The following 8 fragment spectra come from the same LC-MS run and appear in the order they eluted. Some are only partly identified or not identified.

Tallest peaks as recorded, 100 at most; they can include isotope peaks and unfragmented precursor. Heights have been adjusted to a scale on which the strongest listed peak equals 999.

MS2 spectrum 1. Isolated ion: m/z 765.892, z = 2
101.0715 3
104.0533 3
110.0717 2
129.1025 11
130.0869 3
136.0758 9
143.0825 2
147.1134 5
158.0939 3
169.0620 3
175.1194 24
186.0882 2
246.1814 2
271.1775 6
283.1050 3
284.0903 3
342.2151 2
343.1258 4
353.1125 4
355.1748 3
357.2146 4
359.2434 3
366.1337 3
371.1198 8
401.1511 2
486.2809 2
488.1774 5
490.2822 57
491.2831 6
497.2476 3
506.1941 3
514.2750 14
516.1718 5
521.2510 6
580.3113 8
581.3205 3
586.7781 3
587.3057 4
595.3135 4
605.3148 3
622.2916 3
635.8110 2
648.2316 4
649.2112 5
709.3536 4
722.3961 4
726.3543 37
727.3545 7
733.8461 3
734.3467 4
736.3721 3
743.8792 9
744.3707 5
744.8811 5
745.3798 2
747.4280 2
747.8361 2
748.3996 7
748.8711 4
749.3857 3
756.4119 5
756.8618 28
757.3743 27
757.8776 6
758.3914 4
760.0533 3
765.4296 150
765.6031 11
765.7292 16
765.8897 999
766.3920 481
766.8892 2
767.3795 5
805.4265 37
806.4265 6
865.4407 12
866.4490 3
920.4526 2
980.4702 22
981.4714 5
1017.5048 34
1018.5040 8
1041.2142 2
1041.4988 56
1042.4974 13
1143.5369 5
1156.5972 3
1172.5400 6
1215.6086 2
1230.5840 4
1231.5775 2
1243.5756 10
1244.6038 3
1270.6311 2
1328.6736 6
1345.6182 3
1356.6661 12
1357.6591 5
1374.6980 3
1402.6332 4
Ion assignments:
175.1194  y1 +R
359.2434  y3 +AL
490.2822  y4 +M
605.3148  y5 +D
805.4265  y7 +SI
920.4526  y8 +D
1017.5048  y9 +P
587.3057  y10^2 +R
143.0825  b2 +AA
514.2750  b5 +TNR
726.3543  b7 +PD
1041.4988  b10 +SID
521.2510  b10^2
1172.5400  b11 +M
586.7781  b11^2
1243.5756  b12 +A
622.2916  b12^2
1356.6661  b13 +L
158.0939  y1-17
271.1775  y2-17
342.2151  y3-17
1270.6311  y11-17
635.8110  y11-17^2
497.2476  b5-17
486.2809  a5
1328.6736  a13
757.3743  parent-17^2
765.8897  parent^2
104.0533  immonium M
491.2831  y4+i
727.3545  b7+i
757.8776  parent-17^2+i
766.3920  parent^2+i
766.8892  parent^2+2i
806.4265  y7+i
1018.5040  y9+i
1042.4974  b10+i
1357.6591  b13+i
ID: AATNRPDSIDMALR
Confidence in the match: 0.99
PTMs: none
Explained intensity: 80%
Source protein: CDC48 cell division cycle protein family member (MMP0176, Q6M0U2)
Protein positions: 318-331
Protein's organism: Methanococcus maripaludis

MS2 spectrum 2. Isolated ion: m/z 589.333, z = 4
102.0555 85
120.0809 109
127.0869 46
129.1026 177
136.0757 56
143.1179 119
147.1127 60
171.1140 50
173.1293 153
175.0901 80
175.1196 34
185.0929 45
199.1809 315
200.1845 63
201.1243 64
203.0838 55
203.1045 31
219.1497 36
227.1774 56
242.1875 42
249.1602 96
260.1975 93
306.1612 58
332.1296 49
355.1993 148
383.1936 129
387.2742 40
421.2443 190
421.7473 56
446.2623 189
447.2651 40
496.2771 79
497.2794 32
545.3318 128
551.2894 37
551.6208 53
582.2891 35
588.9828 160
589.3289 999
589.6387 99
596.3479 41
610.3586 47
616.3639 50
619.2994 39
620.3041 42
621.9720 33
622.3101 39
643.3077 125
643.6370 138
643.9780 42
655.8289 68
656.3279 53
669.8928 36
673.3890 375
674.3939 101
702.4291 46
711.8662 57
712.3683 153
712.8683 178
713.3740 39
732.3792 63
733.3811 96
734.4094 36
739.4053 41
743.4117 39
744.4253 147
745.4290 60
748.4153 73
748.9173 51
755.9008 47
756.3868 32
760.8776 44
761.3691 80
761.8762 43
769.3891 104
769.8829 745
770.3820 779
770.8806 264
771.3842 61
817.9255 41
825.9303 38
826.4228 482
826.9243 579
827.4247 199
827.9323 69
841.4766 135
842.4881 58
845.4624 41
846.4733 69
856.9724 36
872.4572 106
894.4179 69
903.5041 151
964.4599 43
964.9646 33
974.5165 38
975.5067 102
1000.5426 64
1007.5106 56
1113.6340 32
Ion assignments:
147.1127  y1 +K
260.1975  y2 +I
446.2623  y4 +GE
545.3318  y5 +V
616.3639  y6 +A
673.3890  y7 +G
744.4253  y8 +A
841.4766  y9 +P
421.2443  y9^2
856.9724  y17^2
129.1026  y1-18
242.1875  y2-18
383.1936  b4-18
496.2771  b5-18
610.3586  b12-18^2
748.4153  b14-18^2
974.5165  b20-18^2
102.0555  a1
203.1045  a2
589.3289  parent^4
120.0809  immonium F
421.7473  y9^2+i
447.2651  y4+i
497.2794  b5-18+i
674.3939  y7+i
745.4290  y8+i
748.9173  b14-18^2+i
ID: ETGIIKPGDKVVFEPAGAVGEIK
Confidence in the match: 0.99
PTMs: none
Explained intensity: 31%
Source protein: Elongation factor 1-alpha (tuf, Q6LXI1)
Protein positions: 251-273
Protein's organism: Methanococcus maripaludis

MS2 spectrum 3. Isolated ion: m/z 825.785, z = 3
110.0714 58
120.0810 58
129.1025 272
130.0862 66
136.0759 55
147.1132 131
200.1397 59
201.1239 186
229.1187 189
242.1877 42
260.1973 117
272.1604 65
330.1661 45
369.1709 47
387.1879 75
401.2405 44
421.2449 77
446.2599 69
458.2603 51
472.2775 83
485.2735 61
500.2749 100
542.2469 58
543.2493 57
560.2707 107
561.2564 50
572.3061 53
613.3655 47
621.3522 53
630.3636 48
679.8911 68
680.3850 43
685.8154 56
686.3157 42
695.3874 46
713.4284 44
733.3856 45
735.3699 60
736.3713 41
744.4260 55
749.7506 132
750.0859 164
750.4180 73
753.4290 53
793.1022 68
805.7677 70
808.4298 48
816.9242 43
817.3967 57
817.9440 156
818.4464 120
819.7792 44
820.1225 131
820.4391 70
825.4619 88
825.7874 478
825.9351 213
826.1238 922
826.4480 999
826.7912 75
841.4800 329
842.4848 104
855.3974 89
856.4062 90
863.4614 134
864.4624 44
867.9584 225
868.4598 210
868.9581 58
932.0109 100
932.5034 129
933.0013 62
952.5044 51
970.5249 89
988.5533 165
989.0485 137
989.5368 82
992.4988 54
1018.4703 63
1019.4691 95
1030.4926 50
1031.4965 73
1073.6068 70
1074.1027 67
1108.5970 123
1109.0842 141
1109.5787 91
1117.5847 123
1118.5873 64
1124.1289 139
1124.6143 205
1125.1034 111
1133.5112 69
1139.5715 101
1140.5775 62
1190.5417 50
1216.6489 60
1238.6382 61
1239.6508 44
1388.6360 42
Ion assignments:
147.1132  y1 +K
260.1973  y2 +I
446.2599  y4 +GE
744.4260  y8
841.4800  y9 +P
421.2449  y9^2
970.5249  y10 +E
1117.5847  y11 +F
1216.6489  y12 +V
867.9584  y17^2
932.0109  y18^2 +K
988.5533  y19^2 +I
1073.6068  y21^2 +GI
1124.1289  y22^2 +T
749.7506  y22^3
229.1187  b2 +VE
330.1661  b3 +T
387.1879  b4 +G
500.2749  b5 +I
613.3655  b6 +I
630.3636  b12^2
679.8911  b13^2 +V
753.4290  b14^2 +F
817.9440  b15^2 +E
1108.5970  b22^2
129.1025  y1-18
130.0862  y1-17
242.1877  y2-18
952.5044  y10-18
369.1709  b4-18
572.3061  b11-17^2
621.3522  b12-18^2
201.1239  a2
472.2775  a5
819.7792  parent-18^3
820.1225  parent-17^3
825.7874  parent^3
272.1604  TGI internal
120.0810  immonium F
750.0859  y22^3+i
750.4180  y22^3+2i
818.4464  b15^2+i
826.1238  parent^3+i
842.4848  y9+i
868.4598  y17^2+i
868.9581  y17^2+2i
989.0485  y19^2+i
1074.1027  y21^2+i
1118.5873  y11+i
ID: VETGIIKPGDKVVFEPAGAVGEIK + a sodium ion in place of a proton (+21.982 Da) (site open)
Confidence in the match: 0.90
Source protein: Elongation factor 1-alpha (tuf, Q6LXI1)
Protein positions: 250-273
Protein's organism: Methanococcus maripaludis

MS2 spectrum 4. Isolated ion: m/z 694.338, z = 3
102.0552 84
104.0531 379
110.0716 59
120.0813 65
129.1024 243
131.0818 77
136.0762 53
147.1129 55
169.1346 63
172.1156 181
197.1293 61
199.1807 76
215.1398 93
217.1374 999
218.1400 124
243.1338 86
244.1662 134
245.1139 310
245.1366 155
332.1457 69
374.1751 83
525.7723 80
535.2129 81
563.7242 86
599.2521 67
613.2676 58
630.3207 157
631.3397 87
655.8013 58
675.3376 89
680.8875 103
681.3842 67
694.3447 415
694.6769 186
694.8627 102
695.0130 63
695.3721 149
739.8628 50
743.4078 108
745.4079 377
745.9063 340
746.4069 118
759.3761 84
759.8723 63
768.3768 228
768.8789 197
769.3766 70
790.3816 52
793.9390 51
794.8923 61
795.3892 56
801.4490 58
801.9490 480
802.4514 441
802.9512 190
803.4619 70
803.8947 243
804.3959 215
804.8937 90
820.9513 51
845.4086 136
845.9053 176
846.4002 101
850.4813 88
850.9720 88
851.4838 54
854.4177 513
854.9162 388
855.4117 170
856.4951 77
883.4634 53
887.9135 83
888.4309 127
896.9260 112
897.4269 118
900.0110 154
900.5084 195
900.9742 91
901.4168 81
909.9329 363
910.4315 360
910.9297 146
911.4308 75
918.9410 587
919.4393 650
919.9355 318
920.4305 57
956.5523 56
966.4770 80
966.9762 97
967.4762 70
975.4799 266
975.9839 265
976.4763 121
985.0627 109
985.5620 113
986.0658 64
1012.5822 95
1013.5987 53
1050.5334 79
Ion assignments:
147.1129  y1 +K
244.1662  y2 +P
630.3207  y6
743.4078  y7 +I
856.4951  y8 +L
1012.5822  y10 +GV
675.3376  y13^2 +IAD[+37.9469]
739.8628  y14^2 +E
768.3768  y15^2 +G
803.8947  y16^2 +A
854.4177  y17^2 +T
918.9410  y18^2 +E
975.4799  y19^2 +L
374.1751  b3 +MLE
845.4086  b8
129.1024  y1-18
759.3761  y15-18^2
794.8923  y16-18^2
845.9053  y17-17^2
909.9329  y18-18^2
966.4770  y19-18^2
217.1374  a2
215.1398  LE-28 internal
243.1338  LE internal
102.0552  immonium E
104.0531  immonium M
218.1400  a2+i
759.8723  y15-18^2+i
768.8789  y15^2+i
769.3766  y15^2+2i
795.3892  y16-18^2+i
804.3959  y16^2+i
804.8937  y16^2+2i
846.4002  y17-17^2+i
854.9162  y17^2+i
855.4117  y17^2+2i
910.4315  y18-18^2+i
910.9297  y18-18^2+2i
911.4308  y18-18^2+3i
919.4393  y18^2+i
919.9355  y18^2+2i
920.4305  y18^2+3i
966.9762  y19-18^2+i
967.4762  y19-18^2+2i
975.9839  y19^2+i
ID: MLETAGEIADGVLINASNPK + a calcium ion in place of two protons (+37.947 Da) (site open)
Confidence in the match: 0.90
Source protein: 5,10-methylenetetrahydromethanopterin reductase (mer, Q6M159)
Protein positions: 155-174
Protein's organism: Methanococcus maripaludis

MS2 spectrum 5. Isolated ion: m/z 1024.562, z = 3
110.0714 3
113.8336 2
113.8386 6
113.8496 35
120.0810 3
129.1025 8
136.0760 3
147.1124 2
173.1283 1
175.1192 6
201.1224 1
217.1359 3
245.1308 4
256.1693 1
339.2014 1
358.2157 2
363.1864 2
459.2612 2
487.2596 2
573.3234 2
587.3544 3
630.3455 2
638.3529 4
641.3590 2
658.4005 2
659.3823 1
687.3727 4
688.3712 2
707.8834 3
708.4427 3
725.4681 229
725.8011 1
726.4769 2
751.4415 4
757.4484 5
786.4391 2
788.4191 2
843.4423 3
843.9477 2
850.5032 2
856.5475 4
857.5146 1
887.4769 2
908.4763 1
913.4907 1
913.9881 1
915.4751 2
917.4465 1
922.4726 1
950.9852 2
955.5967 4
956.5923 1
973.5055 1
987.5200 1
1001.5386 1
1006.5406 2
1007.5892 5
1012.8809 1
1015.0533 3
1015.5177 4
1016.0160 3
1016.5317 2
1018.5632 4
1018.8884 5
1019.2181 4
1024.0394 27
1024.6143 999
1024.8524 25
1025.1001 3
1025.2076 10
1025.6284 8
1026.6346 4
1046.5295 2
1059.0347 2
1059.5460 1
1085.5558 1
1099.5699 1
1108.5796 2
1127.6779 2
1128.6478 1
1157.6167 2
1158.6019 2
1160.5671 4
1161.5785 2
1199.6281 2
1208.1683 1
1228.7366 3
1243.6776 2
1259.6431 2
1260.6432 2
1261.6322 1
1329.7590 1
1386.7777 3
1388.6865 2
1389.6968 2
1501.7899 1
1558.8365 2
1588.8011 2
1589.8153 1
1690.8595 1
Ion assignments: nothing assigned
ID: unknown

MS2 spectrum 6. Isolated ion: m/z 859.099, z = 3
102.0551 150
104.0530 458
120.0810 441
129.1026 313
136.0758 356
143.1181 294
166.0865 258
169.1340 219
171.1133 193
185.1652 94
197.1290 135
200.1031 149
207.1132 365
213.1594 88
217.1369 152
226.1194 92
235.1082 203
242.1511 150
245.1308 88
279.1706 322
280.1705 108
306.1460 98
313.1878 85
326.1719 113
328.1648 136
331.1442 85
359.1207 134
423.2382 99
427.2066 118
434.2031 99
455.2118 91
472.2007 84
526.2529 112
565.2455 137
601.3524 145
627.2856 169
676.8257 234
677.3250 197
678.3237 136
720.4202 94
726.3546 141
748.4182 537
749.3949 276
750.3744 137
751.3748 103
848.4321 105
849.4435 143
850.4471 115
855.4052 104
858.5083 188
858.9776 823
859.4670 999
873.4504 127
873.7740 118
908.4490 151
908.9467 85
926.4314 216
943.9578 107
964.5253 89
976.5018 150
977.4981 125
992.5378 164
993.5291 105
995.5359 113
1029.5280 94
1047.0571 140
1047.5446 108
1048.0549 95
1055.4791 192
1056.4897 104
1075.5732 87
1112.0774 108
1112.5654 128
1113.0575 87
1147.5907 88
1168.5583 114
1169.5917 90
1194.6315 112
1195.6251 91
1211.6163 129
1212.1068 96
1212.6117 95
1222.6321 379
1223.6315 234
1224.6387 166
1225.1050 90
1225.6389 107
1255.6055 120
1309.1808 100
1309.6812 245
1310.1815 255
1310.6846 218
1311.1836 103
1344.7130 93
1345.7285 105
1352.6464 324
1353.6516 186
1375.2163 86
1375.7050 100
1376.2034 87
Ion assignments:
627.2856  y5
726.3546  y6 +V
855.4052  y7 +E
926.4314  y8 +A
1055.4791  y9 +E
1168.5583  y10 +L
1255.6055  y11 +S
1352.6464  y12 +P
676.8257  y12^2
601.3524  b5
748.4182  b6 +F
423.2382  b7^2 +P
992.5378  b8 +F
1222.6321  b10 +TE
129.1026  y1-18
455.2118  y8-17^2
1075.5732  b9-18
720.4202  a6
1194.6315  a10
102.0551  immonium E
104.0530  immonium M
120.0810  immonium F
136.0758  immonium Y
677.3250  y12^2+i
1056.4897  y9+i
1195.6251  a10+i
1223.6315  b10+i
1224.6387  b10+2i
1225.6389  b10+3i
1353.6516  y12+i
ID: IRPAYFPFTEPSLEAEVYMEGK isolated at M+1
Confidence in the match: 0.99
PTMs: none
Explained intensity: 36%
Source protein: Phenylalanine--tRNA ligase alpha subunit (pheS, Q6LX56)
Protein positions: 416-437
Protein's organism: Methanococcus maripaludis

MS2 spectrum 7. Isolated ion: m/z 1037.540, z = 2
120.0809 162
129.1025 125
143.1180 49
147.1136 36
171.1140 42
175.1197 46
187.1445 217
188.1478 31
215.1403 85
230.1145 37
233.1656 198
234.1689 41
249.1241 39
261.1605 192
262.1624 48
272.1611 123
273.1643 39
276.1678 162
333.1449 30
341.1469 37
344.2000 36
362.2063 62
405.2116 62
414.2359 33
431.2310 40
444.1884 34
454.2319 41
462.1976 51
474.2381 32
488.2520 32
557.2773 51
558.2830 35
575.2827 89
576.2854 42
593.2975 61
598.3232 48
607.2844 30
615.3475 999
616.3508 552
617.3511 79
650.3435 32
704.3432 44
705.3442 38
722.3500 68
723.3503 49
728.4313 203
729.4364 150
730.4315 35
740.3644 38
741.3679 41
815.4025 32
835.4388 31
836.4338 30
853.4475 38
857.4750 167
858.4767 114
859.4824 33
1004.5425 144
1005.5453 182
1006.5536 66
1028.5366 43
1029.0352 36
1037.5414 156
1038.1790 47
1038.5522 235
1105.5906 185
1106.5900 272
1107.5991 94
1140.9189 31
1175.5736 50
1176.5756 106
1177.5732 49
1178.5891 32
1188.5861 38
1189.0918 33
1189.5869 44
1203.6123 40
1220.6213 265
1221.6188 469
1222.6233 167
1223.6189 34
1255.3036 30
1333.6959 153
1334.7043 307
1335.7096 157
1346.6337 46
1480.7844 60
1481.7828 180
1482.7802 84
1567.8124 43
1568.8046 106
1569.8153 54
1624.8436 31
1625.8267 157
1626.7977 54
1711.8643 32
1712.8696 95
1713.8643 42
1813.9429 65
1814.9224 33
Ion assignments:
175.1197  y1 +R
276.1678  y2 +T
405.2116  y3 +E
615.3475  y5 +PL
728.4313  y6 +I
857.4750  y7 +E
1004.5425  y8 +F
1105.5906  y9 +T
1220.6213  y10 +D
1333.6959  y11 +L
1480.7844  y12 +F
1567.8124  y13 +S
1624.8436  y14 +G
1711.8643  y15 +S
261.1605  b2 +LF
362.2063  b3 +T
593.2975  b6 +SGS
740.3644  b7 +F
853.4475  b8 +L
598.3232  y5-17
344.2000  b3-18
431.2310  b4-18
488.2520  b5-18
575.2827  b6-18
722.3500  b7-18
835.4388  b8-18
233.1656  a2
249.1241  FT internal
120.0809  immonium F
234.1689  a2+i
262.1624  b2+i
576.2854  b6-18+i
616.3508  y5+i
617.3511  y5+2i
723.3503  b7-18+i
729.4364  y6+i
741.3679  b7+i
858.4767  y7+i
859.4824  y7+2i
1005.5453  y8+i
1006.5536  y8+2i
1106.5900  y9+i
1107.5991  y9+2i
1221.6188  y10+i
1222.6233  y10+2i
1223.6189  y10+3i
1334.7043  y11+i
1335.7096  y11+2i
1481.7828  y12+i
1482.7802  y12+2i
1568.8046  y13+i
1569.8153  y13+2i
1712.8696  y15+i
1713.8643  y15+2i
ID: LFTSGSFLDTFEIPLETR isolated at M+1
Confidence in the match: 0.50
Alternatives: LFTSGSFLDTFEIPIETR isolated at M+1 (0.50)

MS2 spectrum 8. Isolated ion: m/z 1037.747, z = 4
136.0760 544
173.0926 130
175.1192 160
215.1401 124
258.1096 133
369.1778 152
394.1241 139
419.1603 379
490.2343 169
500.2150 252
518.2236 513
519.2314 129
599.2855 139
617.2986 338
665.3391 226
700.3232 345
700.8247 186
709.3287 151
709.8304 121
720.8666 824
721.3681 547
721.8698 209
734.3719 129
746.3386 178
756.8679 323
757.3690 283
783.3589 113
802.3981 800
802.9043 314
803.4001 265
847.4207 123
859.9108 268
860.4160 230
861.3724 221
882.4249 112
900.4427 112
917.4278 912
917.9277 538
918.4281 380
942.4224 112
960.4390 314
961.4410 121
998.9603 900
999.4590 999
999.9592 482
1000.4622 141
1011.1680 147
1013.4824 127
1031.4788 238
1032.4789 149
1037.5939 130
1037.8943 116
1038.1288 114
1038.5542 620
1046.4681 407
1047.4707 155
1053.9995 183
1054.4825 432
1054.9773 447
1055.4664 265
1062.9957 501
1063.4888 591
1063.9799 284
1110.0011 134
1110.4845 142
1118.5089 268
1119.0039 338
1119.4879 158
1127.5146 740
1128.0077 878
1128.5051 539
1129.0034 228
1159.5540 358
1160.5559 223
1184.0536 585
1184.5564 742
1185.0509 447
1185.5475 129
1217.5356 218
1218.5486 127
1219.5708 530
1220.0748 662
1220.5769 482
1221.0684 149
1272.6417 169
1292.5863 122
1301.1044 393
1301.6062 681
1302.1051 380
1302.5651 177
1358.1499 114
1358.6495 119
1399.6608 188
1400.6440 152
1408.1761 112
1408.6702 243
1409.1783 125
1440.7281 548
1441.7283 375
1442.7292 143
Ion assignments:
175.1192  y1 +R
665.3391  y12^2
859.9108  y15^2 +EYP
917.4278  y16^2 +D
998.9603  y17^2 +Y
1062.9957  y18^2 +Q
1127.5146  y19^2 +E
1184.0536  y20^2 +L
1219.5708  y21^2 +A
1301.1044  y22^2 +Y
1408.1761  y24^2 +TL
173.0926  b2 +AT
419.1603  b4 +MD
518.2236  b5 +V
617.2986  b6 +V
746.3386  b7 +E
861.3724  b8 +D
1053.9995  y18-18^2
1054.4825  y18-17^2
1118.5089  y19-18^2
1292.5863  y22-17^2
1399.6608  y24-17^2
500.2150  b5-18
599.2855  b6-18
490.2343  a5
215.1401  TL internal
258.1096  EQ internal
136.0760  immonium Y
519.2314  b5+i
860.4160  y15^2+i
917.9277  y16^2+i
918.4281  y16^2+2i
999.4590  y17^2+i
999.9592  y17^2+2i
1000.4622  y17^2+3i
1054.9773  y18-17^2+i
1063.4888  y18^2+i
1119.0039  y19-18^2+i
1128.0077  y19^2+i
1128.5051  y19^2+2i
1129.0034  y19^2+3i
1184.5564  y20^2+i
1185.0509  y20^2+2i
1185.5475  y20^2+3i
1220.0748  y21^2+i
1220.5769  y21^2+2i
1221.0684  y21^2+3i
1301.6062  y22^2+i
1302.1051  y22^2+2i
1408.6702  y24^2+i
1409.1783  y24^2+2i
ID: ATMDVVEDIAGEVTLYALEQYDEYPALLEDHFGGSQR isolated at M+3
Confidence in the match: 0.99
PTMs: none
Explained intensity: 63%
Source protein: Methyl-coenzyme M reductase subunit alpha (HNP90_000389, A0A7J9PJ28)
Protein positions: 368-404
Protein's organism: Methanococcus maripaludis

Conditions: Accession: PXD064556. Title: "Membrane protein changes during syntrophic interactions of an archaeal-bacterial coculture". The study covers Nitratidesulfovibrio vulgaris str. Hildenborough and Methanococcus maripaludis S2. Conditions of this sample: treatment: monoculture; material: whole cells; medium: CCMA medium, anaerobic, 37 °C; time: stationary phase. The peptides result from digestion with trypsin. Precursors were fragmented using HCD; instrument: Orbitrap Exploris 480.